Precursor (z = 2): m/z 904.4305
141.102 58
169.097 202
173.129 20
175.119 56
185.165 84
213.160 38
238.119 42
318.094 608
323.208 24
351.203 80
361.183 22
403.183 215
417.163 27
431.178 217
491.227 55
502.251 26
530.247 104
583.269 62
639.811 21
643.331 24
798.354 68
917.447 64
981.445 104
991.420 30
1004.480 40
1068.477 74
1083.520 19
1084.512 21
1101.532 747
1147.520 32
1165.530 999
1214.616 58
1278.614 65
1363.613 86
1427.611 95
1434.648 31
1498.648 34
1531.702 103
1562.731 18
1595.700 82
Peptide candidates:
#1 VIPAC[+45.9877]LPSPNYM[+15.9949]VADR (prob. 99%)
Modified residues: methylthio (MMTS) blocking on C5 and oxidation on M12 | Monoisotopic mass: 1806.8467 Da | Precursor mass error: -0.1 ppm | Backbone bonds with an ion: 9 of 15
Explained peaks: 141.102 internal PA-CO | 169.097 internal PA | 175.119 y1+ | 185.165 a2+ | 213.160 b2+ | 318.094 internal PAC[+45.9877] | 361.183 y3+ | 431.178 internal IPAC[+45.9877] | 491.227 y8++ | 502.251 a5+ | 530.247 b5+ | 583.269 y10++ | 639.811 y11++ | 643.331 b6+ | 798.354 y14++ | 917.447 y8-CH4SO+ | 981.445 y8+ | 1004.480 y9-CH4SO+ | 1068.477 y9+ | 1101.532 y10-CH4SO+ | 1147.520 y10-H2O+ | 1165.530 y10+ | 1214.616 y11-CH4SO+ | 1278.614 y11+ | 1363.613 y12-CH4SO+ | 1427.611 y12+ | 1434.648 y13-CH4SO+ | 1498.648 y13+ | 1531.702 y14-CH4SO+ | 1595.700 y14+

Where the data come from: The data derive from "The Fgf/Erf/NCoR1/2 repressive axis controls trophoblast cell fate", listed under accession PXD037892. Sample source (organism): Mus musculus. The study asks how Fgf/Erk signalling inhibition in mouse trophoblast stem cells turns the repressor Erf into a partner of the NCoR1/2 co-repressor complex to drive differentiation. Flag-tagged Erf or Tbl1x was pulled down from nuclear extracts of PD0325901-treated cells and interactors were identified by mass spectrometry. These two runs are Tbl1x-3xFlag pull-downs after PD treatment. Anti-FLAG M2 co-immunoprecipitation from nuclear extracts of Tbl1x-3xFlag trophoblast stem cells; on-bead trypsin/LysC digestion; nano RSLC coupled to Orbitrap Fusion Lumos or Q Exactive HF. Conditions of this sample: strain: TSGFP trophoblast stem cell line; material: trophoblast stem cells; genotype: Tbl1x-3xFlag overexpression; treatment: PD0325901; dose: 3 µM; extract: anti-FLAG co-immunoprecipitation of nuclear extract, on-bead digest; method: Orbitrap Fusion Lumos. Digestion enzyme: trypsin. Fragmentation technique: HCD.